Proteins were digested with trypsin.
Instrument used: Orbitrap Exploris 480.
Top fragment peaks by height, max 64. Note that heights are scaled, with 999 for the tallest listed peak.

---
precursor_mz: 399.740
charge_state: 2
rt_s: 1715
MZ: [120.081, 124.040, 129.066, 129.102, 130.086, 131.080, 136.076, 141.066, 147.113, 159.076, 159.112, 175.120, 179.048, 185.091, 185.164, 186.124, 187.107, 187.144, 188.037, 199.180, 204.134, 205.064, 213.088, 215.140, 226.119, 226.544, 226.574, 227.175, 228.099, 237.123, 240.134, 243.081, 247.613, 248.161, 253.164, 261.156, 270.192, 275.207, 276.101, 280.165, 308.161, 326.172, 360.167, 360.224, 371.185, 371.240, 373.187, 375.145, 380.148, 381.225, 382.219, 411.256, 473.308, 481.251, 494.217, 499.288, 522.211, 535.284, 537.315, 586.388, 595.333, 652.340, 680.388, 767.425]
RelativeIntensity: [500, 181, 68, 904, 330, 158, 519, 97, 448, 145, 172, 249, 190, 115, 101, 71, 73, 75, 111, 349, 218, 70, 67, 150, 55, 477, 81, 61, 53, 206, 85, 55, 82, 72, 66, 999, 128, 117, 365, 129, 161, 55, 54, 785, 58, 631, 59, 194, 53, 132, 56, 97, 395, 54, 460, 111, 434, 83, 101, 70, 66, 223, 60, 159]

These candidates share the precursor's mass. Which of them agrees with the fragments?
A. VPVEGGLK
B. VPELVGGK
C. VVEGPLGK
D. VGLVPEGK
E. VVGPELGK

B: VPELVGGK. Matching b and y ions: 1 for A, 6 for B, 2 for C, 2 for D and 2 for E.

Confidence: very high
Fragment matches: {"129.102": "y1-H2O", "130.086": "y1-NH3", "147.113": "y1", "186.124": "y2-H2O", "187.107": "y2-NH3", "204.134": "y2", "261.156": "y3", "308.161": "b3-H2O", "326.172": "b3", "360.224": "y4", "473.308": "y5"}